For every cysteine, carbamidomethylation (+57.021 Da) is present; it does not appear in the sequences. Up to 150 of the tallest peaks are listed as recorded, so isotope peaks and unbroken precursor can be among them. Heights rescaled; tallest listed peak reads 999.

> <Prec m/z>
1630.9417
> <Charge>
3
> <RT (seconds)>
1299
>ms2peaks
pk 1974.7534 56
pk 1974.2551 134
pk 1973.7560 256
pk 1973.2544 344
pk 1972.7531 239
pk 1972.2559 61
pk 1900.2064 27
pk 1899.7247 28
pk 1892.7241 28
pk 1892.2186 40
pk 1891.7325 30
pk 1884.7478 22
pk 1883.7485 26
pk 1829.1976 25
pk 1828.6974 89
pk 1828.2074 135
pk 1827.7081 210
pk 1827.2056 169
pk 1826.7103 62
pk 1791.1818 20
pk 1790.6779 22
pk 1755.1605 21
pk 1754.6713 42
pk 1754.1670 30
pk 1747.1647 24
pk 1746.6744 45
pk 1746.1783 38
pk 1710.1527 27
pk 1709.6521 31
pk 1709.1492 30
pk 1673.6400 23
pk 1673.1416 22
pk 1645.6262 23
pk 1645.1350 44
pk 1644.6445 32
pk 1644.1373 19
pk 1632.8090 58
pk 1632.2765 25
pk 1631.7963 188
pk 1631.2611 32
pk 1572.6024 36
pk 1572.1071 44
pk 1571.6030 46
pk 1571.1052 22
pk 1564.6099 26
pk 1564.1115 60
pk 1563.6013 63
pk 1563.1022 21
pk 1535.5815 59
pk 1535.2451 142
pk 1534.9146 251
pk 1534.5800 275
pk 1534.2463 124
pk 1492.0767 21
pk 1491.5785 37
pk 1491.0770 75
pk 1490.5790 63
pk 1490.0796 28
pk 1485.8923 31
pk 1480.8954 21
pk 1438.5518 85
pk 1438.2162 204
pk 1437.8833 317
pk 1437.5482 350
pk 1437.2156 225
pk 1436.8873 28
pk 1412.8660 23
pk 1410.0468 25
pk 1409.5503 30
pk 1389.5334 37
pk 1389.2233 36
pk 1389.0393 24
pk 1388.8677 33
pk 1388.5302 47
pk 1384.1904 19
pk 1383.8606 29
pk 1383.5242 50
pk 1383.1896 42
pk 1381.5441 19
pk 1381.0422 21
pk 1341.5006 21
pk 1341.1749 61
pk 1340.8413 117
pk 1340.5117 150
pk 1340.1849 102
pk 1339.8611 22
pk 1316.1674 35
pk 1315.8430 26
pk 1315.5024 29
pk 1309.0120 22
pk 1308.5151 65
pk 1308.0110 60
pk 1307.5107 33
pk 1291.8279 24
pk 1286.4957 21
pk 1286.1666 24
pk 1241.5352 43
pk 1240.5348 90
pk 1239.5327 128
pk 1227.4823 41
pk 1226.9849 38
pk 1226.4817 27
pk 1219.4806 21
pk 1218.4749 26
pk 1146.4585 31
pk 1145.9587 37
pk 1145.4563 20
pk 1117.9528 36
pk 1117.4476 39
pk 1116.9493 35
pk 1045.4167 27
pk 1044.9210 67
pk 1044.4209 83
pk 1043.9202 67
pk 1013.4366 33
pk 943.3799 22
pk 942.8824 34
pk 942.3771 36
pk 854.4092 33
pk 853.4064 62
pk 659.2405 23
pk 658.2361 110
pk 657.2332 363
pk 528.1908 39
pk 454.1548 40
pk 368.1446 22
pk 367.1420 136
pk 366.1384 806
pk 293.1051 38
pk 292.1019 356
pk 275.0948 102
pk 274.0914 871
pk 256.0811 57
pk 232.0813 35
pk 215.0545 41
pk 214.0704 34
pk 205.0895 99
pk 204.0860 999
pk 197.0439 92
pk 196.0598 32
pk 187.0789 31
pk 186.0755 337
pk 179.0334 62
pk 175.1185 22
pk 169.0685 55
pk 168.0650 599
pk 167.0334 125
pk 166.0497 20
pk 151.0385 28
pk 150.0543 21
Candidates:
1) GPN(+3007.06)CSEPECPGNCHLR, probability 90%
Modifications: an N-glycan of composition HexNAc5Hex6Fuc1NeuAc3 on N3 | Calculated mass: 4889.8089 Da | Error: -1.1 ppm | Explained intensity: 48% | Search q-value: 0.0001 | Residues the ladder does not order: G1-E6, P7-E8, P10-L15
Assignments: 168.0650 oxonium HexNAc-2H2O | 169.0685 oxonium HexNAc-2H2O 13C | 175.1185 y1 | 186.0755 oxonium HexNAc-H2O | 187.0789 oxonium HexNAc-H2O 13C | 204.0860 oxonium HexNAc | 205.0895 oxonium HexNAc 13C | 274.0914 oxonium NeuAc-H2O | 275.0948 oxonium NeuAc-H2O 13C | 292.1019 oxonium NeuAc | 293.1051 oxonium NeuAc 13C | 366.1384 oxonium HexHexNAc | 367.1420 oxonium HexHexNAc 13C | 368.1446 oxonium HexHexNAc 13C2 | 528.1908 oxonium Hex2HexNAc | 657.2332 oxonium HexHexNAcNeuAc | 658.2361 oxonium HexHexNAcNeuAc 13C | 659.2405 oxonium HexHexNAcNeuAc 13C2 | 853.4064 y7 | 854.4092 y7 13C | 942.3771 Y0²⁺ | 942.8824 Y0²⁺ 13C | 943.3799 Y0²⁺ 13C2 | 1013.4366 y8 | 1043.9202 Y1²⁺ | 1044.4209 Y1²⁺ 13C | 1044.9210 Y1²⁺ 13C2 | 1045.4167 Y1²⁺ 13C3 | 1116.9493 Y1+Fuc²⁺ | 1117.4476 Y1+Fuc²⁺ 13C | 1117.9528 Y1+Fuc²⁺ 13C2 | 1145.4563 Y2²⁺ | 1145.9587 Y2²⁺ 13C | 1146.4585 Y2²⁺ 13C2 | 1226.4817 Y3²⁺ | 1226.9849 Y3²⁺ 13C | 1227.4823 Y3²⁺ 13C2 | 1239.5327 y10 | 1240.5348 y10 13C | 1241.5352 y10 13C2 | 1307.5107 Y4²⁺ | 1308.0110 Y4²⁺ 13C | 1308.5151 Y4²⁺ 13C2 | 1309.0120 Y4²⁺ 13C3 | 1388.5302 Y5²⁺ | 1389.0393 Y5²⁺ 13C | 1389.5334 Y5²⁺ 13C2 | 1883.7485 Y0 | 1884.7478 Y0 13C

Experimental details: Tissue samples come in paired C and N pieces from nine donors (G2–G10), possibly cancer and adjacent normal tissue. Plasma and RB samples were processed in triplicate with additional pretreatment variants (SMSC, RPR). Cleaved with trypsin. Fragmentation = HCD.